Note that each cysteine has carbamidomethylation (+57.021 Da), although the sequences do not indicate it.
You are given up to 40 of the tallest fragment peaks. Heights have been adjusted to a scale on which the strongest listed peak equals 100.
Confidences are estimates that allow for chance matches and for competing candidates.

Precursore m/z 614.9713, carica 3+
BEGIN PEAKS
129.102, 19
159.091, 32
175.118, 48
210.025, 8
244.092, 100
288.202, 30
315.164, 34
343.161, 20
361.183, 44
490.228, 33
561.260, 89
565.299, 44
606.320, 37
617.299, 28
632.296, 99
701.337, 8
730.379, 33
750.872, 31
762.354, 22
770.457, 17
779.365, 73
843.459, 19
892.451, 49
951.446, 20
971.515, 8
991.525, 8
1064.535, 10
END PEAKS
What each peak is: {"y1 +R": 175.12, "y3 +GE": 361.18, "y4 +E": 490.23, "y5 +A": 561.26, "y6 +A": 632.30, "y7 +F": 779.37, "y8 +L": 892.45, "y9 +V": 991.53, "y13(2+)": 701.34, "y14(2+) +V": 750.87, "b3 +AGD": 244.09, "b4 +V": 343.16, "b10": 951.45, "b11 +L": 1064.54, "a4": 315.16}
Likeliest peptide: AGDVVGDHTVLFAAEGER
How sure: 0.99
Lower-ranked matches: nothing close
Modifications: none | Molecular formula: C79H123N23O28 | Theoretical neutral mass: 1841.8908 Da | Precursor error: +0.7 ppm | Share of listed intensity explained: 69% | Cleavages seen: 11 of 17 | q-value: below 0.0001 | Protein's organism: Pseudomonas putida | Precursor neutral mass: 1841.892 Da

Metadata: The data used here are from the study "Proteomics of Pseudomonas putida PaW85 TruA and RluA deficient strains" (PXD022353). Organism(s): Pseudomonas putida KT2440. Sample conditions: strain: PaW85 (KT2440 isogenic); material: whole cells; genotype: truA deletion; medium: M9 glucose + casamino acids; time: mid-log phase. The digestion used trypsin. MS instrument: LTQ Orbitrap XL.